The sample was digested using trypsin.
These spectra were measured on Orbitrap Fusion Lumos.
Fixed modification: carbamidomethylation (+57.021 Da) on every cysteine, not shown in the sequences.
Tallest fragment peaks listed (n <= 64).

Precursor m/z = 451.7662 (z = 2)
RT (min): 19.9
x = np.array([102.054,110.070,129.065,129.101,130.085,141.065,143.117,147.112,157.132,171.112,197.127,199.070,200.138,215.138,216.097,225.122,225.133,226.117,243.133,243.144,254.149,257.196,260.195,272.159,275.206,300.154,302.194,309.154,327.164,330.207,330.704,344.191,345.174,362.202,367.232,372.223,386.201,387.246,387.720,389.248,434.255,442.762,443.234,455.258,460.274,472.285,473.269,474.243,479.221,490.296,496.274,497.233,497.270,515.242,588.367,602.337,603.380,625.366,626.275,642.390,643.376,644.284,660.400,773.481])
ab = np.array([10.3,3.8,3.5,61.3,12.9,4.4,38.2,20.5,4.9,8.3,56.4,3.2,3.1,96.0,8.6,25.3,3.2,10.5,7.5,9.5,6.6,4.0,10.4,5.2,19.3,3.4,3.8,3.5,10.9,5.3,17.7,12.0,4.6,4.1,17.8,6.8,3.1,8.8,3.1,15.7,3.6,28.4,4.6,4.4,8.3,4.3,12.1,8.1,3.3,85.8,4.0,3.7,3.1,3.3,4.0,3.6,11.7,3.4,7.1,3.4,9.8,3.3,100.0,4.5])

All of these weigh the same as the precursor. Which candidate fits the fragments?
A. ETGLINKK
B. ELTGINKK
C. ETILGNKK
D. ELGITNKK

Option D: ELGITNKK.

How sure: almost certain, 99%
Annotation:
- 147.112: y1
- 275.206: y2
- 389.248: y3
- 490.296: y4
- 603.380: y5
- 302.194: y5(2+)
- 660.400: y6
- 330.704: y6(2+)
- 773.481: y7
- 387.246: y7(2+)
- 243.133: b2
- 300.154: b3
- 129.101: y1-18
- 130.085: y1-17
- 257.196: y2-18
- 372.223: y3-17
- 472.285: y4-18
- 473.269: y4-17
- 642.390: y6-18
- 643.376: y6-17
- 225.122: b2-18
- 496.274: b5-18
- 102.054: a1
- 215.138: a2
- 272.159: a3
- 442.762: p-18(2+)
- 143.117: internal-LG-28
- 171.112: internal-LG
- 216.097: internal-TN
- 243.144: internal-NK
- 344.191: internal-TNK
- 386.201: internal-GITN